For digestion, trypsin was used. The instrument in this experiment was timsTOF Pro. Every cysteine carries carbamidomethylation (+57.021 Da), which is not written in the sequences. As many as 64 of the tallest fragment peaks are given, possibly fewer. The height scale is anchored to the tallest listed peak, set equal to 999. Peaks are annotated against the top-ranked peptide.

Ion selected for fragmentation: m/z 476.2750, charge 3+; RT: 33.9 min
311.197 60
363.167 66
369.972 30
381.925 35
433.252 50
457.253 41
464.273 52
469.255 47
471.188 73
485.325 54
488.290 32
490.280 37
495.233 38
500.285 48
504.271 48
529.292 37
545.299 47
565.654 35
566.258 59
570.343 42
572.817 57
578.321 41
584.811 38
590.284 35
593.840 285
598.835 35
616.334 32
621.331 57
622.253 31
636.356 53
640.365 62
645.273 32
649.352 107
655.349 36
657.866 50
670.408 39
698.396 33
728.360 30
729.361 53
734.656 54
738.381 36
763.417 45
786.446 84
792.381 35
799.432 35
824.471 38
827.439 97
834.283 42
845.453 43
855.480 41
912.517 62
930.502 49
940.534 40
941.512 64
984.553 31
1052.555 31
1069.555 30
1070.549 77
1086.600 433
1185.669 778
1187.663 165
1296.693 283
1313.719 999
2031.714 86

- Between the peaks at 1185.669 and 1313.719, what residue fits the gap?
  The gap equals 128.050 and corresponds to glutamine (Q), which has a residue mass of 128.059.

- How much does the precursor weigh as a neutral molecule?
  A neutral mass of 1425.803 Da follows from (m/z − 1.00728) × 3.

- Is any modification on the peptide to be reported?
  No modifications to list.

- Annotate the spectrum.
  488.290 -> y4, 616.334 -> y6, 786.446 -> y8, 500.285 -> y10^2, 1086.600 -> y11, 1185.669 -> y12, 1313.719 -> y13, 655.349 -> y7-H2O, 1069.555 -> y11-NH3, 1296.693 -> y13-NH3

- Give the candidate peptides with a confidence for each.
  IQVSGRLGGAEIAR (confidence 0.98)

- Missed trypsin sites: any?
  After R6; 1 in total.

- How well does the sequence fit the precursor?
  With a calculated m/z of 476.2757, the error comes to -1.4 ppm.

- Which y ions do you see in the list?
  y4, y6, y8, y10, y11, y12 and y13.

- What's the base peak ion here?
  m/z 1313.719 represents y13, namely the last 13 residues (QVSGRLGGAEIAR), charge 1+.